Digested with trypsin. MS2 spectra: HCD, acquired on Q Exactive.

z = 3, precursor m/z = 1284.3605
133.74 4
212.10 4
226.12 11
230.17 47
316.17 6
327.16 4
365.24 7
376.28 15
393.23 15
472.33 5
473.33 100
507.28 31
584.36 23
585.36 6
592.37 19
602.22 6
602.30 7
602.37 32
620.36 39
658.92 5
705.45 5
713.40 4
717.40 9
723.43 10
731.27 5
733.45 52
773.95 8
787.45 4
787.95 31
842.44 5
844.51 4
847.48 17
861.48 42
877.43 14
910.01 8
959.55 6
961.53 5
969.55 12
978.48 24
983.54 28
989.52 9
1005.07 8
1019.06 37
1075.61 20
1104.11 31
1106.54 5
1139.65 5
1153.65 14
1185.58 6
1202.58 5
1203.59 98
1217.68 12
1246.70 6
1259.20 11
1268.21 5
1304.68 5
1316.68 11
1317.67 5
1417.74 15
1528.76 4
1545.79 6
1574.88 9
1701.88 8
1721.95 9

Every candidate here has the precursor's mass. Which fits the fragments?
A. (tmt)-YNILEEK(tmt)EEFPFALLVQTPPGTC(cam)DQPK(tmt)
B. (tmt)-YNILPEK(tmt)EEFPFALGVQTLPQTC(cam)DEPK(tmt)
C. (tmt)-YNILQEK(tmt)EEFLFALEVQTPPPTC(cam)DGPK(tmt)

The peptide is (tmt)-YNILPEK(tmt)EEFPFALGVQTLPQTC(cam)DEPK(tmt) (B).

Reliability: 0.99
Matched peaks:
y1 +K(tmt) 376.28
y2 +P 473.33
y3 +E 602.37
y4 +D 717.40
y5 +C(cam) 877.43
y6 +T 978.48
y7 +Q 1106.54
y8 +P 1203.59
y8 2+ 602.30
y9 +L 1316.68
y11 +QT 1545.79
y13 +GV 1701.88
b1 +(tmt)-Y 393.23
b2 +N 507.28
b3 +I 620.36
b4 +L 733.45
b6 +PE 959.55
b8 2+ +K(tmt)E 723.43
b9 +E 1574.88
b9 2+ 787.95
b10 +F 1721.95
b10 2+ 861.48
b11 2+ +P 910.01
b12 2+ +F 983.54
b13 2+ +A 1019.06
b14 2+ +L 1075.61
b15 2+ +G 1104.11
b16 2+ +V 1153.65
b17 2+ +Q 1217.68
b18 2+ +T 1268.21
y3-H2O 584.36
y8-H2O 1185.58
y11-NH3 1528.76
b18-H2O 2+ 1259.20
a1 365.24
a3 592.37
a4 705.45
PQ internal 226.12
PFA internal 316.17
PQT internal 327.16
PQTC(cam)DE internal 731.27
PEK(tmt)EE internal 842.44
PEK(tmt)EEF internal 989.52
cleaved tag 230.17